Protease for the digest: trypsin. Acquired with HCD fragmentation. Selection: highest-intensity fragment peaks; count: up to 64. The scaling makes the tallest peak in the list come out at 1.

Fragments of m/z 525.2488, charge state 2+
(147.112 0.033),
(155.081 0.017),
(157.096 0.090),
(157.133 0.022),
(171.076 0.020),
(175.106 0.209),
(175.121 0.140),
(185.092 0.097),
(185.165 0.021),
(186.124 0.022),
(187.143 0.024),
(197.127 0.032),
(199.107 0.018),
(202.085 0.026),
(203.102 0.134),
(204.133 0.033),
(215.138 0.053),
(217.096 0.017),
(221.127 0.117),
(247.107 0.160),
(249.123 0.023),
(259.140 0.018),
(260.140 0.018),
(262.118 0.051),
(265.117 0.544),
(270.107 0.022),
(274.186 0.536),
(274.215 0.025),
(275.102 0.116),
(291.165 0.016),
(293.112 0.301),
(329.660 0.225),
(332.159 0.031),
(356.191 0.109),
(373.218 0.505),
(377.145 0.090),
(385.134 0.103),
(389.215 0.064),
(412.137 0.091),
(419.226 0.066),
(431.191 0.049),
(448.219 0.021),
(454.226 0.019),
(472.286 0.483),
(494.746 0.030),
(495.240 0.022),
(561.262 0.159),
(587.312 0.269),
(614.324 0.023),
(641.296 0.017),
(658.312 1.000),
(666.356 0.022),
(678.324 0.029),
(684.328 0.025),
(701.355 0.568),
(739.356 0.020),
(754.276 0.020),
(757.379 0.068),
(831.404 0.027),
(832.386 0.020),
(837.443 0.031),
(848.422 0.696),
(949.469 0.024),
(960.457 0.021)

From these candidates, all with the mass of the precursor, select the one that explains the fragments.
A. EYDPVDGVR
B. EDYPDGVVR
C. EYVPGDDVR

Candidate C, EYVPGDDVR. In terms of matched b and y ions, the counts are 4 for A, 2 for B and 8 for C.

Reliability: 0.99
Identified fragments:
175.12 y1 +R
274.19 y2 +V
389.22 y3 +D
561.26 y5 +GD
658.31 y6 +P
329.66 y6 2+
757.38 y7 +V
293.11 b2 +EY
275.10 b2-H2O
265.12 a2
155.08 int PG
197.13 int VP
270.11 int PGD
385.13 int PGDD